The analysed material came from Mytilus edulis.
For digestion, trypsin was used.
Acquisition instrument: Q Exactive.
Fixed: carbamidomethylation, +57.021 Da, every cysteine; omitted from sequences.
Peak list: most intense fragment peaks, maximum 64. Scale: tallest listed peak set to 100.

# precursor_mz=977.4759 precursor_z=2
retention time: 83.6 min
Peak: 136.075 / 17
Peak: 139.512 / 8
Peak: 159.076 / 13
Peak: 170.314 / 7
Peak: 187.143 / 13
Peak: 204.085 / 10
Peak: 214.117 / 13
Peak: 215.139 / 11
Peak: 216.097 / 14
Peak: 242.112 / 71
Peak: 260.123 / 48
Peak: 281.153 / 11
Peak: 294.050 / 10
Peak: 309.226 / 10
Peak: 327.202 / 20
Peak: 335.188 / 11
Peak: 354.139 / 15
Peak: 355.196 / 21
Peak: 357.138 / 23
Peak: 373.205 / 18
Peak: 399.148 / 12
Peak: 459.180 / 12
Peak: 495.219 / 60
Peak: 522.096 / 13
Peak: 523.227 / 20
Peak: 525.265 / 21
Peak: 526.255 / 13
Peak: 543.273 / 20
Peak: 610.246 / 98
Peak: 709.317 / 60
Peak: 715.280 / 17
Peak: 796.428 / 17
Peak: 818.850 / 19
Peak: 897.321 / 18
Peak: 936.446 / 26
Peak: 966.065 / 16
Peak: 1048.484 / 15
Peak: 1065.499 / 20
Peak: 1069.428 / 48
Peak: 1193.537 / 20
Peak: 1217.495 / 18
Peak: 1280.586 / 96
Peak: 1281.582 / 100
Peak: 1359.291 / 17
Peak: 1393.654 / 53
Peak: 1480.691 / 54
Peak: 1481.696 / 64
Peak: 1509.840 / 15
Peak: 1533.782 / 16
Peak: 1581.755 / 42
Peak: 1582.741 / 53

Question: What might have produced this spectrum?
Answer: TGTLTSLSEQNLVDCSTK - 99%

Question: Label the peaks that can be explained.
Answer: y11 M+1 = 1281.582, y5 = 610.246, y11 = 1280.586, b3-H2O = 242.112, y13 M+1 = 1481.696, y6 = 709.317, y4 = 495.219, y13 = 1480.691, y12 = 1393.654, b3 = 260.123, y14 = 1581.755, y8 = 936.446, b4-H2O = 355.196, int(NLV) = 327.202, y10 = 1193.537, b6-H2O = 543.273, b4 = 373.205, int(TL-CO) = 187.143, b2 = 159.076, int(SEQN) = 459.180, y3 = 335.188, int(TL) = 215.139

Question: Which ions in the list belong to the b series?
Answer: b2, b3 and b4.